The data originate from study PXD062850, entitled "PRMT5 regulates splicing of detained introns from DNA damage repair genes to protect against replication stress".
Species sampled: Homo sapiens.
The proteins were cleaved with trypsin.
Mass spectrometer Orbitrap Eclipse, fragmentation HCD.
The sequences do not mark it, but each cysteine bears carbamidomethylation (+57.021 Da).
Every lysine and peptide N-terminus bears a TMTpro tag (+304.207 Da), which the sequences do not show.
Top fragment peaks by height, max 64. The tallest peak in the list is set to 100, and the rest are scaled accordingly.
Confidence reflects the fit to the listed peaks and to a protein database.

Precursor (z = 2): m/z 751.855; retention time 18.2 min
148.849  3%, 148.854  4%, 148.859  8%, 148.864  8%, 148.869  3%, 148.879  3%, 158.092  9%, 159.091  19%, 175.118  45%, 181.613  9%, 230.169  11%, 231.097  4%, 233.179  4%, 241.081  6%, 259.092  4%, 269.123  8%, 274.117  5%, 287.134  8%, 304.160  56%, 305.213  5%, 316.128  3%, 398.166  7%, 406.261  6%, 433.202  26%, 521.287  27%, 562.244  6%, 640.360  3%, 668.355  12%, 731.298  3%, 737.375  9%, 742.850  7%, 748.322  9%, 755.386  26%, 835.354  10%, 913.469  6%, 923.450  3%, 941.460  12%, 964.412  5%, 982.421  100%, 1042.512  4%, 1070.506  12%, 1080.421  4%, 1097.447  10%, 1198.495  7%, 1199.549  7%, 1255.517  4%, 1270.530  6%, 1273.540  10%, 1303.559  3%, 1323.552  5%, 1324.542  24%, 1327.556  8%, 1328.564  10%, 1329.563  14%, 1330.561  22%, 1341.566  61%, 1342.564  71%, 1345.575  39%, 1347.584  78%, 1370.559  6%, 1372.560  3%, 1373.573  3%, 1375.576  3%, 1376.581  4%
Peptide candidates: {"TDFSWEEER": "99%"}
Mods: only the fixed ones | Calculated monoisotopic mass: 1501.7010 Da | Explained intensity: 51% | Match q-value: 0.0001 | Protein: Small ribosomal subunit protein mS27 (MRPS27, Q92552) | Position in protein: 194-202 | Organism: Homo sapiens | Observed mass: 1501.695 Da | Stretches of unproven order: none
Peaks accounted for:
148.849  3% unknown, 148.854  4% unknown, 148.859  8% unknown, 148.864  8% unknown, 148.869  3% unknown, 148.879  3% unknown, 158.092  9% y1-NH3, 159.091  19% W immonium, 175.118  45% y1, 181.613  9% unknown, 230.169  11% unknown, 231.097  4% int EE-CO, 233.179  4% unknown, 241.081  6% int EE-H2O, 259.092  4% int EE, 269.123  8% unknown, 274.117  5% int SW, 287.134  8% y2-NH3, 304.160  56% y2, 305.213  5% intact tag, 316.128  3% int WE, 398.166  7% unknown, 406.261  6% b1, 433.202  26% y3, 521.287  27% b2, 562.244  6% y4, 640.360  3% a3, 668.355  12% b3, 731.298  3% y5-NH3, 737.375  9% b4-H2O, 742.850  7% precursor-H2O++, 748.322  9% y5, 755.386  26% b4, 835.354  10% y6, 913.469  6% a5, 923.450  3% b5-H2O, 941.460  12% b5, 964.412  5% y7-H2O, 982.421  100% y7, 1042.512  4% a6, 1070.506  12% b6, 1080.421  4% y8-NH3, 1097.447  10% y8, 1198.495  7% unknown, 1199.549  7% b7, 1255.517  4% unknown, 1270.530  6% unknown, 1273.540  10% unknown, 1303.559  3% unknown, 1323.552  5% unknown, 1324.542  24% unknown, 1327.556  8% unknown, 1328.564  10% unknown, 1329.563  14% unknown, 1330.561  22% unknown, 1341.566  61% unknown, 1342.564  71% unknown, 1345.575  39% unknown, 1347.584  78% unknown, 1370.559  6% unknown, 1372.560  3% unknown, 1373.573  3% unknown, 1375.576  3% unknown, 1376.581  4% unknown